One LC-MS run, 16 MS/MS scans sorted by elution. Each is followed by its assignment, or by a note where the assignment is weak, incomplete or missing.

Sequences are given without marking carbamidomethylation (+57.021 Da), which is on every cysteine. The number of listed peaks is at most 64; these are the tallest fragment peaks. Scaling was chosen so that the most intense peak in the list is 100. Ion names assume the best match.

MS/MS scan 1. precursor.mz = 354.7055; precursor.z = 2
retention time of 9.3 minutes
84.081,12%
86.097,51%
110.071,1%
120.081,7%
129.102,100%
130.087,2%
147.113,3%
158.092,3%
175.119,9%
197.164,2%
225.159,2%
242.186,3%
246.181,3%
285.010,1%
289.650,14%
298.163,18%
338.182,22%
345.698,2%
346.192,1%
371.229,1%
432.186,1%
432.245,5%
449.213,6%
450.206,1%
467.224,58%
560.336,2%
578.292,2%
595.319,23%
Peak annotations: none
Match: none found
Precursor neutral mass: 707.396 Da

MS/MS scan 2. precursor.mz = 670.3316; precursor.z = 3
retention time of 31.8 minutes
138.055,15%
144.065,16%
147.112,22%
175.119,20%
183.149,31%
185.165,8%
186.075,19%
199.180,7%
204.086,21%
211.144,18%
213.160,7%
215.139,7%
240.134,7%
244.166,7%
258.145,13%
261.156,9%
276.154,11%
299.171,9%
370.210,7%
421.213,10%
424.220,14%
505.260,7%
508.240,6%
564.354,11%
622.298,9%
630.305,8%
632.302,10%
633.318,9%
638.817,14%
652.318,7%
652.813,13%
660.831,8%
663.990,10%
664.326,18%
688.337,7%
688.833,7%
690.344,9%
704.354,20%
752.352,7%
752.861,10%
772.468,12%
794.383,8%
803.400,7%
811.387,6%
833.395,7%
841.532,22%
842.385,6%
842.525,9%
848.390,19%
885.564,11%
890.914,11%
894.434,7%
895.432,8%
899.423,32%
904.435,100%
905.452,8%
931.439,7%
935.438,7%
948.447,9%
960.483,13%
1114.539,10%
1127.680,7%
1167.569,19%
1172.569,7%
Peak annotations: none
Match: not identified
Precursor neutral mass: 2007.973 Da

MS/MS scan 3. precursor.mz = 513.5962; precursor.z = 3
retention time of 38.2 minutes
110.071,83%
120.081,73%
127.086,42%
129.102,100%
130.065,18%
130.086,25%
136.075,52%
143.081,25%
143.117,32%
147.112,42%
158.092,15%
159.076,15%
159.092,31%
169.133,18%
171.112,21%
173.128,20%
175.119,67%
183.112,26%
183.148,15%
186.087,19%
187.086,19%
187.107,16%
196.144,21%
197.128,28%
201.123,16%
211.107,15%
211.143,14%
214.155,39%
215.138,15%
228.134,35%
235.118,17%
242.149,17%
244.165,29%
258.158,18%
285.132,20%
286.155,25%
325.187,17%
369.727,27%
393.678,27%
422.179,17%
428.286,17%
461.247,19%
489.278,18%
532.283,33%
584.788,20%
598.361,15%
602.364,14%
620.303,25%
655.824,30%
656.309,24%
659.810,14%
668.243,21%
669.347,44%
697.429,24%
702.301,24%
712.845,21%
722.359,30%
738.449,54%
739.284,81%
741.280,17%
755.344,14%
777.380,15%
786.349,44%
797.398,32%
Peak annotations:
175.119 y1
461.247 y4
532.283 y5
669.347 y6
797.398 y7
584.788 y10++
620.303 y11++
655.824 y12++
712.845 y13++
228.134 b2
158.092 y1-NH3
211.107 b2-NH3
110.071 H immonium
Match: INAAEEIQHATNAR at M+1 (confidence 90%)
Intensity explained: 24% | Bond coverage: 9 of 13 | Precursor neutral mass: 1537.767 Da (M+1 peak)

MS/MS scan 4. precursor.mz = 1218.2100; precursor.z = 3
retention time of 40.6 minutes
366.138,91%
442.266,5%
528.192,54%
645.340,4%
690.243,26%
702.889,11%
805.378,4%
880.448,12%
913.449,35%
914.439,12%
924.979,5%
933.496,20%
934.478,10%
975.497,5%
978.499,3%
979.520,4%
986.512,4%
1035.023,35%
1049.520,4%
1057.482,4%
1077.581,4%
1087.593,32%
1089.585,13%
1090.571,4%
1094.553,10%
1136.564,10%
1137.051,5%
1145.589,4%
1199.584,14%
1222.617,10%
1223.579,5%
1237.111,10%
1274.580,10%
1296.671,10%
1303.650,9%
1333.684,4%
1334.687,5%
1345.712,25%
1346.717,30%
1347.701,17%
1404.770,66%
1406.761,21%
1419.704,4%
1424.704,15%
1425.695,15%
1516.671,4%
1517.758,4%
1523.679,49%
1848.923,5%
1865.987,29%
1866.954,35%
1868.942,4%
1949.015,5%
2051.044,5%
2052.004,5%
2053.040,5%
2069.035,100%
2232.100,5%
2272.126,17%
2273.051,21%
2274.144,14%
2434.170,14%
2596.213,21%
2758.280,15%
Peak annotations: none
Match: no reliable match
Precursor neutral mass: 3651.608 Da

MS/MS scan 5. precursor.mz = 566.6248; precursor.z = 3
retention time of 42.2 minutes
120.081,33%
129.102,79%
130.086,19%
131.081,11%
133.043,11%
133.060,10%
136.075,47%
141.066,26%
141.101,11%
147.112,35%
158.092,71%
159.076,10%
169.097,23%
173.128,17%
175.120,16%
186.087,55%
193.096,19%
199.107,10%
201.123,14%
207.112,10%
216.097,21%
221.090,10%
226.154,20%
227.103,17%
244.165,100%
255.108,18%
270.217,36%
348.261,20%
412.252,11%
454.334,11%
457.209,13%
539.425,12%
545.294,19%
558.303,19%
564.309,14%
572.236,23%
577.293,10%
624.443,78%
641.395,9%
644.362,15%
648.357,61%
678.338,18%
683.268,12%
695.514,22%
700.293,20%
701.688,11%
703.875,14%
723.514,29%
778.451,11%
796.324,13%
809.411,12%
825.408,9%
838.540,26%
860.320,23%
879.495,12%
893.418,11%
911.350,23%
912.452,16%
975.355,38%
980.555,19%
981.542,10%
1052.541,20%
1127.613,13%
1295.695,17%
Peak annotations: none
Match: no reliable match
Precursor neutral mass: 1696.853 Da

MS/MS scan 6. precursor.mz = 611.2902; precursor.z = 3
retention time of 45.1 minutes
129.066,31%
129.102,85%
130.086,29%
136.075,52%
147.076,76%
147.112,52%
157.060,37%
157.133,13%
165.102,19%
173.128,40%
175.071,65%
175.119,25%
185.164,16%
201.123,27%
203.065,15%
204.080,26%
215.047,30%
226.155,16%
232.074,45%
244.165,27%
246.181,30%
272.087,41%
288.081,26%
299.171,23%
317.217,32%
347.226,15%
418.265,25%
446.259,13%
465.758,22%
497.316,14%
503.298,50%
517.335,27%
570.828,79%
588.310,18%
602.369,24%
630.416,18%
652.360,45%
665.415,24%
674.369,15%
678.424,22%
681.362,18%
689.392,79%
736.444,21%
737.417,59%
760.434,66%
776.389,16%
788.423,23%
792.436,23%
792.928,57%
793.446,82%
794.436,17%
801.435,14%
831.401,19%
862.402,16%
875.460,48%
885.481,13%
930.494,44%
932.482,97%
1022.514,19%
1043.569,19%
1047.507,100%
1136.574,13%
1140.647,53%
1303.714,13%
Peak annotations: none
Match: unidentified
Precursor neutral mass: 1830.849 Da
Seems to contain ions of: LNRLPAAGSGDM(+15.99)IVATVK [z=3] - y1 147.112, y2 246.181, y3 347.226, y4 418.265, b4 497.316, y5 517.335, y6 630.416, b7 736.444

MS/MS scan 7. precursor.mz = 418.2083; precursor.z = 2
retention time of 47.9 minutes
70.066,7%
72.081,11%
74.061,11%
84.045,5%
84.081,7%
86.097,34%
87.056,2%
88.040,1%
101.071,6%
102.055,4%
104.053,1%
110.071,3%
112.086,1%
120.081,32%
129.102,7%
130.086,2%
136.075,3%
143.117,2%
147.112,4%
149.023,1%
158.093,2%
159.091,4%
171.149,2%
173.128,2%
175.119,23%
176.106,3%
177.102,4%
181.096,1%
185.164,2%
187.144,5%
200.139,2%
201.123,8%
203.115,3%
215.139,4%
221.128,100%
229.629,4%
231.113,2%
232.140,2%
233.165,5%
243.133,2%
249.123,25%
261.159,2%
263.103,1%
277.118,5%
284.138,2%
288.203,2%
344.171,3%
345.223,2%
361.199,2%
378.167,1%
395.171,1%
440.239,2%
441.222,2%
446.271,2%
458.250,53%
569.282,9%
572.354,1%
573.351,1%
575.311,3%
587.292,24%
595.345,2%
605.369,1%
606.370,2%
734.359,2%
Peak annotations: none
Match: unknown
Precursor neutral mass: 834.402 Da

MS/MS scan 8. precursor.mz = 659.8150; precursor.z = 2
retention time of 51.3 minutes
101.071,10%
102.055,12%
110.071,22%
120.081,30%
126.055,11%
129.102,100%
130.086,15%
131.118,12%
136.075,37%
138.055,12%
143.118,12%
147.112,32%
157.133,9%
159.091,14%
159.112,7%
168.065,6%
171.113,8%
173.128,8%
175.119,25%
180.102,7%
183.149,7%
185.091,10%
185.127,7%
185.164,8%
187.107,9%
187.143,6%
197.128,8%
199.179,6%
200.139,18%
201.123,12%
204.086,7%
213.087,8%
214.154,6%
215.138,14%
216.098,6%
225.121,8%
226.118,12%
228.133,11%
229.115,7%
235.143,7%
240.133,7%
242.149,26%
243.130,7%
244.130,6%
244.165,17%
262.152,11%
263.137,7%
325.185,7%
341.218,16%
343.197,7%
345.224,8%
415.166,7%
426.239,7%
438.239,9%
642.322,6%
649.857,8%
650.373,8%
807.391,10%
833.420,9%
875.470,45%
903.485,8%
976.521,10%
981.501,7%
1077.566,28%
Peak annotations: none
Match: none found
Precursor neutral mass: 1317.615 Da

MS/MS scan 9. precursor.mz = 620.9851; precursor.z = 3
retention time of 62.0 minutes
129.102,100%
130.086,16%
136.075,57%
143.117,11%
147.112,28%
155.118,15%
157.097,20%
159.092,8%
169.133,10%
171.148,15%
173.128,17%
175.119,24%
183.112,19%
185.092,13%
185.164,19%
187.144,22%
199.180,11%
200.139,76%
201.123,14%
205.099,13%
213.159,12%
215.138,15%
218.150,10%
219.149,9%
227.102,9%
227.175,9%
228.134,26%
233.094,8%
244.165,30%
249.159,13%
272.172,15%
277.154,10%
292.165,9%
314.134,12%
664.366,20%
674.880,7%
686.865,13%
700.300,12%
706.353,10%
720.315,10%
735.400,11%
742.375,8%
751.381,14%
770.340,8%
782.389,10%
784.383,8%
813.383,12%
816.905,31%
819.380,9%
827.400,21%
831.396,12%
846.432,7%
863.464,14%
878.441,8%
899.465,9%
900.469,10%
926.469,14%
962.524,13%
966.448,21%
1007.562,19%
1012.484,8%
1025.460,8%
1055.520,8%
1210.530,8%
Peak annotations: none
Match: not identified
Precursor neutral mass: 1859.933 Da

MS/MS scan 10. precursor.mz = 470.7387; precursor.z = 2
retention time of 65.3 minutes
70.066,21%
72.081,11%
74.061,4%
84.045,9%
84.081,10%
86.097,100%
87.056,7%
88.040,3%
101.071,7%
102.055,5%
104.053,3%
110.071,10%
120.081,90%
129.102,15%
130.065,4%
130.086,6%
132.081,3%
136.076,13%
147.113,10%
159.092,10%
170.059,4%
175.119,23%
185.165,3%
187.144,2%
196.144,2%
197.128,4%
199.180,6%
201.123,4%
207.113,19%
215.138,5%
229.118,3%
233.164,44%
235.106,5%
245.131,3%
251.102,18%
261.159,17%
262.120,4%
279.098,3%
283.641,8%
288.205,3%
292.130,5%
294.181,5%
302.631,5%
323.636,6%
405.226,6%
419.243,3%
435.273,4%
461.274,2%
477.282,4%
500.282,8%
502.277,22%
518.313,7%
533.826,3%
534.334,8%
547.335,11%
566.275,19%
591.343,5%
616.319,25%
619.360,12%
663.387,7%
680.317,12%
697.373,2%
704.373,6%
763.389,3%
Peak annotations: none
Match: unknown
Precursor neutral mass: 939.463 Da

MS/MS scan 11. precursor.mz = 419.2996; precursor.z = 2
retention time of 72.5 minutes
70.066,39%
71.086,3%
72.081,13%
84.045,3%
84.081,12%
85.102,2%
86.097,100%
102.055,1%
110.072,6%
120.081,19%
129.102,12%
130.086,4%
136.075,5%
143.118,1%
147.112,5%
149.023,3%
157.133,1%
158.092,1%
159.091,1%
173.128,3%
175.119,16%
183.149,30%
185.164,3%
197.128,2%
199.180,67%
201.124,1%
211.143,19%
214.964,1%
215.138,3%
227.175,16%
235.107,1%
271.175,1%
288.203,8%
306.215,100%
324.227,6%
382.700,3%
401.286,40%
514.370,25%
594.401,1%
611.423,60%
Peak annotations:
175.119 y1
288.203 y2
401.286 y3
514.370 y4
611.423 y5
306.215 y5++
227.175 b2
324.227 b3
158.092 y1-NH3
271.175 y2-NH3
594.401 y5-NH3
199.180 a2
183.149 int(LP-CO)
211.143 int(LP)
70.066 P immonium
86.097 L/I immonium
Match: LLPLIIR (confidence 65%); alternatively IIPILLR (confidence 15%)
Precursor neutral mass: 836.585 Da

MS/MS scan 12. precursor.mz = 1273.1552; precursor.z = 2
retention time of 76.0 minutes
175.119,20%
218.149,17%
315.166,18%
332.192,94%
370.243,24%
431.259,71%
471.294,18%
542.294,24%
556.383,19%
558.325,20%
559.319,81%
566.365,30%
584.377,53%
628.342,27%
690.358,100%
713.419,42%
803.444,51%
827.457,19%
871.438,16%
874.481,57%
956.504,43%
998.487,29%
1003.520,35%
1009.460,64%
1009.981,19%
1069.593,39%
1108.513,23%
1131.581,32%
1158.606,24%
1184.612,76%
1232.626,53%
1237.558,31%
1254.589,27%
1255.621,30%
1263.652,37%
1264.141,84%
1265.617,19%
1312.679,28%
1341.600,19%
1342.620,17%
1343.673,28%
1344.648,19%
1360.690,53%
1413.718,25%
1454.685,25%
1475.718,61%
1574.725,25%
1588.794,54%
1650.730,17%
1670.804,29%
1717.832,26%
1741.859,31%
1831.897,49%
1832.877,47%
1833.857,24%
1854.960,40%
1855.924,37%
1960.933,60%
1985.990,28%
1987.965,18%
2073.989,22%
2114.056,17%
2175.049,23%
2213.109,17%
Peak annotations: none
Match: no reliable match
Precursor neutral mass: 2544.296 Da
Seems to contain ions of: KIQTIENELDQTQEALMQVNAK [z=2] - y2 218.149, y3 332.192, b3 370.243, y4 431.259, b4 471.294, y5 559.319, b5 584.377, y6 690.358, b6 713.419, y7 803.444, b7 827.457, y8 874.481, b8 956.504, y9 1003.520, b9 1069.593, y10 1131.581, b10 1184.612, y11 1232.626, b11 1312.679, y12 1360.690, b12 1413.718, y13 1475.718, y14 1588.794, y15 1717.832, b15 1741.859, y16 1831.897, y17 1960.933, b17 1985.990, b18 2114.056, y19 2175.049, b19 2213.109

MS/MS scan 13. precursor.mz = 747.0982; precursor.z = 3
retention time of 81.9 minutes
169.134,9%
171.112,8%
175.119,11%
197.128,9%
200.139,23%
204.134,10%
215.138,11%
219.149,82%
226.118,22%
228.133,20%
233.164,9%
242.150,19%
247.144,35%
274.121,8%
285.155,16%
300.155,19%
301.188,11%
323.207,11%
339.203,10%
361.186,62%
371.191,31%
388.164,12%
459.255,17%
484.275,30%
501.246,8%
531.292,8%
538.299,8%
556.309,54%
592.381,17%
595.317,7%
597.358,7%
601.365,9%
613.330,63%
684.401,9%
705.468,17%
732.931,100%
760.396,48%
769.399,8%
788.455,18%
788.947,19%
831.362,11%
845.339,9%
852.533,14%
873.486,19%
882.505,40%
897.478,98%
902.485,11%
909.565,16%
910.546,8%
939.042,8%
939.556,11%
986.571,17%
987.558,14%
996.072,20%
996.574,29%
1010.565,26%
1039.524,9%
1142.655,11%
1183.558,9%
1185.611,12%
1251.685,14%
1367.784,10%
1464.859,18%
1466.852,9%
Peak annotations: none
Match: unidentified
Precursor neutral mass: 2238.273 Da

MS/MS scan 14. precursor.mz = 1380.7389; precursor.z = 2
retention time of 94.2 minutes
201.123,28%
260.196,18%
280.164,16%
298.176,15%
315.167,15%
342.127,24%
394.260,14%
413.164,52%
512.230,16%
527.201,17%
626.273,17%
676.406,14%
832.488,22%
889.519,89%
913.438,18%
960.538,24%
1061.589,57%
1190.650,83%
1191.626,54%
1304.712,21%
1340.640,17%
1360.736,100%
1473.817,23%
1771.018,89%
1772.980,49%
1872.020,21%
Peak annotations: none
Match: not identified
Precursor neutral mass: 2759.463 Da

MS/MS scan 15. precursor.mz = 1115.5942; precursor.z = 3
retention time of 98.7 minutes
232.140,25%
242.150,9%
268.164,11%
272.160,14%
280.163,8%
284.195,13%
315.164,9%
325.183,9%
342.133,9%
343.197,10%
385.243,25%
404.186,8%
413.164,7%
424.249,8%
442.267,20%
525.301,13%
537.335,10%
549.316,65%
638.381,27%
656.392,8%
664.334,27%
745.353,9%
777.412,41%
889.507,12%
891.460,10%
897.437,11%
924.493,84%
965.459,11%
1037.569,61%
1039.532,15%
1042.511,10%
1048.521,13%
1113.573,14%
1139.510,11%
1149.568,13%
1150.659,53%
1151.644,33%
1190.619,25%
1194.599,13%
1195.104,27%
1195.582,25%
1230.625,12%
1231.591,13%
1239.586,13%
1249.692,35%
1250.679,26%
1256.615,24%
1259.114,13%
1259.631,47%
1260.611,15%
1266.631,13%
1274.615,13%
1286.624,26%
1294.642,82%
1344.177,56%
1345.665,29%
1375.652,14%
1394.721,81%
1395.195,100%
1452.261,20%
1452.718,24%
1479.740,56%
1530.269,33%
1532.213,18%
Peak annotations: none
Match: no reliable match
Precursor neutral mass: 3343.761 Da

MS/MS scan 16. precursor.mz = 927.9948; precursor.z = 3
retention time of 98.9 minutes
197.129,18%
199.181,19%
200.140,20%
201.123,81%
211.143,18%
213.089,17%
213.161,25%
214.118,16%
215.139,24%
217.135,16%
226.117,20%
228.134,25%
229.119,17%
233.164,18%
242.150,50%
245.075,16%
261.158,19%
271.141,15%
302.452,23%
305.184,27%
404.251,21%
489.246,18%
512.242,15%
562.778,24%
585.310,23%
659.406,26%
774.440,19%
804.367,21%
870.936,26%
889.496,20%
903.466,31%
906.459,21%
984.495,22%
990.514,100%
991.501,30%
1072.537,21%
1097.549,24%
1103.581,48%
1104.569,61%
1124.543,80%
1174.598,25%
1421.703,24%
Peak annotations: none
Match: unassigned
Precursor neutral mass: 2780.963 Da

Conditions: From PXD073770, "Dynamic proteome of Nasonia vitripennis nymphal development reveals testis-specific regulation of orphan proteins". Species: Nasonia vitripennis. Enzyme used for proteolysis: trypsin. Spectrometer: Q Exactive HF.